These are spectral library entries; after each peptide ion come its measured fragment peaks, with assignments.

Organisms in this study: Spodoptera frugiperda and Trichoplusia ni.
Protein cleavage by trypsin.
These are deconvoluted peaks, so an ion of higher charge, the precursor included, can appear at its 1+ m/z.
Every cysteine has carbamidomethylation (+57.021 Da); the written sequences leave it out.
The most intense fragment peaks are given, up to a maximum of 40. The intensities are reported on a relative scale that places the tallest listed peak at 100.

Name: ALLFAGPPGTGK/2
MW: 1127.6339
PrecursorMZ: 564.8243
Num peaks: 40
120.080 10 immonium F
129.102 2 y1-18
136.075 8
147.112 3 y1
155.081 2 int(GP)
157.134 34 a2
178.236 4
185.129 54 b2
186.087 3
195.088 3
204.133 3 y2
219.113 3 int(FA)
227.253 2
233.165 20 int(LF-28)
253.192 8
256.165 3
261.159 13 int(LF)
290.151 3
298.213 29 b3
305.181 3 y3
332.197 7 int(LFA)
403.233 2
410.206 3 int(PPGTG)
416.220 4 y9(2+)
419.211 3
442.267 11
445.281 3 b4
459.258 11 y5
538.298 6 y6-18
556.308 54 y6
595.320 6 y7-18
613.331 89 y7
621.287 2
628.326 2
684.368 100 y8
684.502 3
831.438 92 y9
917.455 6
943.465 8
944.521 35 y10
Reliability: 0.99

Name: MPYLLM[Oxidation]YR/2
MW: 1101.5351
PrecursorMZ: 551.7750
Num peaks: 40
120.081 12
136.076 17 immonium Y
143.118 13
147.113 3
159.092 25
170.060 3
175.119 7 y1
181.097 7
201.106 12 a2
216.102 4
219.112 3
219.150 4
226.119 8
229.101 3 b2
233.129 28 int(PY-28)
241.116 3
261.125 20 int(PY)
316.131 3
374.210 3 int(PYL)
392.165 15 b3
404.182 3
485.220 7 y3
534.310 14
598.304 38 y4
615.331 16
616.327 29
647.386 22 y5-64
675.365 3
711.386 59 y5
726.359 3
727.361 4
745.376 6
785.460 7
810.450 50 y6-64
855.406 10
874.450 70 y6
877.520 7
907.505 56 y7-64
931.458 7
971.504 100 y7
Reliability: 0.99

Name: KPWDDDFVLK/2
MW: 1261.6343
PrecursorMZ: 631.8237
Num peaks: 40
120.081 27 immonium F
129.102 65 y1-18
130.086 36 y1-17
147.113 58 y1
187.145 10
197.092 10
215.103 14
217.134 11
256.145 14
260.197 56 y2
310.178 10
503.215 25
544.324 24
615.355 12
666.282 11
685.423 30
710.786 13
734.388 9
752.302 23
757.310 10 b6
762.405 9
795.319 14
796.934 9
819.445 27
820.454 41
821.470 10
851.411 32 y7
891.485 29
904.385 49 b7
924.368 35
937.431 23
992.537 12
1003.462 33 b8
1037.499 46 y8
1061.423 29
1116.536 14 b9
1134.551 100 y9
1208.458 37
1244.629 19
1438.587 22
Reliability: 0.99